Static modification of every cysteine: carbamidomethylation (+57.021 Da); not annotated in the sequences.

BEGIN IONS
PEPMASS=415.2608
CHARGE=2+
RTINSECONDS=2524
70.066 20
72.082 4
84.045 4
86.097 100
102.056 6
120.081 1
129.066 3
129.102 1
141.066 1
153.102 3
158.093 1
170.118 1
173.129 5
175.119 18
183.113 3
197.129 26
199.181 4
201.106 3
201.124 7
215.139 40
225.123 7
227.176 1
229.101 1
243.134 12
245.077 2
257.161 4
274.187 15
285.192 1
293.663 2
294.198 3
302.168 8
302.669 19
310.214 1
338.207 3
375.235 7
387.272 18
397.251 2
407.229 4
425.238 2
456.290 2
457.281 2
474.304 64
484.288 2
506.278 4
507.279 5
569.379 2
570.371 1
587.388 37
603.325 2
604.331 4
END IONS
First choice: ELLSLVR
Reliability: 99%
Precursor error: +0.2 ppm
Source protein: Glyoxalase (elbB, A0A6L9JIK9)
Protein's organism: Photorhabdus laumondii
Residues the ladder does not order: E1-L2
Peak annotations: 72.082: Imm-V; 84.045: Imm-E-H2O; 86.097: Imm-L/I; 102.056: a1; 158.093: y1-NH3; 173.129: internal LS-CO; 175.119: y1; 183.113: internal LS-H2O; 199.181: internal LL-CO; 201.124: internal LS; 215.139: a2; 225.123: b2-H2O; 227.176: internal LL; 243.134: b2; 257.161: y2-NH3; 274.187: y2; 285.192: y5-H2O 2+; 294.198: y5 2+; 338.207: b3-H2O; 387.272: y3; 425.238: b4-H2O; 456.290: y4-H2O; 457.281: y4-NH3; 474.304: y4; 569.379: y5-H2O; 587.388: y5

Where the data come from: The sample derives from Photorhabdus laumondii. Cell pellets lysed in deoxycholate buffer, reduced with TCEP, alkylated with chloroacetamide, trypsin digested, desalted on C18 spin columns; nanoLC C18 30 min gradient on Q Exactive Plus, label-free quantification. The digesting enzyme was trypsin.